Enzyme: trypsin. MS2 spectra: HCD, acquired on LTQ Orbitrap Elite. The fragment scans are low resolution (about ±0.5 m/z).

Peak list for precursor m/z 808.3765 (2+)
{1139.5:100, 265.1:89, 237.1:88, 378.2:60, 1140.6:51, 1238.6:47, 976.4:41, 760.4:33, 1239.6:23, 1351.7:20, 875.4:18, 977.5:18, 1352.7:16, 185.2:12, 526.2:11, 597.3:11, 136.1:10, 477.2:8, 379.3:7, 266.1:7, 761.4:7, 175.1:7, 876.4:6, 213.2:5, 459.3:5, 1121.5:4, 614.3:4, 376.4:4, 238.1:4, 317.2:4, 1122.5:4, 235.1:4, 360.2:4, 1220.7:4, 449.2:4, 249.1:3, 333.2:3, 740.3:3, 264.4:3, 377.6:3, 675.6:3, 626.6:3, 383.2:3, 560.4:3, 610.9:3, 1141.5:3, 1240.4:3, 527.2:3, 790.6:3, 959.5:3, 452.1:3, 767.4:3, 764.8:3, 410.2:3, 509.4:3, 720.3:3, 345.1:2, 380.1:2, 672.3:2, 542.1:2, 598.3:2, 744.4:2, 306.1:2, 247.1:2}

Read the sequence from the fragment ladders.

The precursor, m/z 808.3765 with charge state 2+, has neutral mass 1614.738 Da.

y ladder (C-terminus first), start = water + proton (19.018):
y1 175.1: +156.1 = R
y2 306.1: +131.0 = M
y4 526.2: +220.1 = maybe G + Y; order not shown
y5 597.3: +71.1 = A
y6 760.4: +163.1 = Y
y7 875.4: +115.0 = D
y8 976.4: +101.0 = T
y9 1139.5: +163.1 = Y
y10 1238.6: +99.1 = V
y11 1351.7: +113.1 = L/I
The last y ion falls 264.0 short of MH+, which corresponds to maybe T + Y; order not shown

The b ions, taken from the N-terminus, build up from a proton (1.007):
b2 265.1: +264.1 = maybe T + Y; order not shown
b3 378.2: +113.1 = L/I
b4 477.2: +99.0 = V

Together the steps give [264.1]LVYTDYA[220.1]MR, with each open stretch written as its mass. L = Leu or Ile.

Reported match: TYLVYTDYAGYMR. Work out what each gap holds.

264.1: TY, 264.111 by calculation
220.1: GY, 220.085 by calculation
Calculated mass 1614.739 Da; observed 1614.738 Da.

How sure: very strong, 99%
Fragment ions: 136.1: immonium Y; 175.1: y1; 237.1: a2; 247.1: b2-H2O; 265.1: b2; 306.1: y2; 360.2: b3-H2O; 378.2: b3; 379.3: b3 13C; 449.2: a4; 452.1: y3-NH3; 459.3: b4-H2O; 477.2: b4; 526.2: y4; 527.2: y4 13C; 597.3: y5; 598.3: y5 13C; 760.4: y6; 761.4: y6 13C; 875.4: y7; 876.4: y7 13C; 976.4: y8; 977.5: y8 13C; 1121.5: y9-H2O; 1139.5: y9; 1140.6: y9 13C; 1238.6: y10; 1239.6: y10 13C; 1351.7: y11; 1352.7: y11 13C